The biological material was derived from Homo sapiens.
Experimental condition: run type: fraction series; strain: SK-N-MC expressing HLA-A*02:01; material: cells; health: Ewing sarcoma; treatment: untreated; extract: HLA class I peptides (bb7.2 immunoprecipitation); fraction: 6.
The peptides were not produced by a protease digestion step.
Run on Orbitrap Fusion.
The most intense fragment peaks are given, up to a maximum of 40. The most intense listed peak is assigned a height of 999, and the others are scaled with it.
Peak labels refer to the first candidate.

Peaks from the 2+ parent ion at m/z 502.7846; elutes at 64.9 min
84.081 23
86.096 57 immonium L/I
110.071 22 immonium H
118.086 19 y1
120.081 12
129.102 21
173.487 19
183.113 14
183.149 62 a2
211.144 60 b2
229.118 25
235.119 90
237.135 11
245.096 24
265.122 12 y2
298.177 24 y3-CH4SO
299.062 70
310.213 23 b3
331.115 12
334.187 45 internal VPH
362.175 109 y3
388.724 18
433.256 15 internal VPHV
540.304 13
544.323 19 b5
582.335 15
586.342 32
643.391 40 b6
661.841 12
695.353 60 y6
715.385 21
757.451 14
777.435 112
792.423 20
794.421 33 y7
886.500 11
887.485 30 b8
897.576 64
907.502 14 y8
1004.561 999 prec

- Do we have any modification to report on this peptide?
  Yes, this peptide carries oxidation on M8.

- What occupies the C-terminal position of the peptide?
  Residue: valine (V).

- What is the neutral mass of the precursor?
  In daltons, 1003.555, from (m/z − 1.00728) × 2.

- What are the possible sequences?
  PLVPHVPM(+15.99)V
Estimated confidence: very strong, 99%

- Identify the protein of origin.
  Eukaryotic translation initiation factor 4E transporter (EIF4ENIF1, Q9NRA8), residues 812 to 820.

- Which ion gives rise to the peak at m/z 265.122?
  The signal at m/z 265.122 is annotated y2: the last 2 residues (MV), charge 1+.